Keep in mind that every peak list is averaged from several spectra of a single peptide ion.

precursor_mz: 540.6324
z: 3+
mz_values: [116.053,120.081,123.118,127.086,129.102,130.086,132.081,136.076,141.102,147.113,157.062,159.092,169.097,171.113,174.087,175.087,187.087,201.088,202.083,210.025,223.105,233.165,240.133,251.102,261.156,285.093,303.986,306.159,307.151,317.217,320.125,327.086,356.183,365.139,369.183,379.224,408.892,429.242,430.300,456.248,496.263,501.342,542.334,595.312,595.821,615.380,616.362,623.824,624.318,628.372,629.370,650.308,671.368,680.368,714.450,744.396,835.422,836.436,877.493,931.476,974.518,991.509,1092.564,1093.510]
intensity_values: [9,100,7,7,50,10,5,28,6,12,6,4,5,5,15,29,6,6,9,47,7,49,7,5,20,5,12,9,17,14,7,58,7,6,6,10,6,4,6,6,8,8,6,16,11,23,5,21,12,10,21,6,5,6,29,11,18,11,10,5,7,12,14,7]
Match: LFLGPTGVGKTELC[Carbamidomethyl]K (99%)
Calculated mass: 1618.8753 Da
Intensity explained: 47%
Source protein: Chaperone protein ClpB (clpB, P63284)
Protein positions: 602-616
Protein's organism: Escherichia coli
Order not fixed by the main ion series: L1-F2, G7-V8, G9-K10, T11-L13
Fragment ions:
120.081: F immonium
129.102: y1-H2O+
130.086: y1-NH3+
147.113: y1+
233.165: a2+
261.156: b2+
307.151: y2+
496.263: y9++
595.312: y11++
595.821: y11++ 13C
623.824: y12++
624.318: y12++ 13C
629.370: b6+
650.308: y5+
671.368: y13-H2O++
680.368: y13++
835.422: y7+
836.436: y7+ 13C
974.518: y9-NH3+
991.509: y9+
1092.564: y10+

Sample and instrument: The specimen is from Escherichia coli. The experiment used HCD for fragmentation.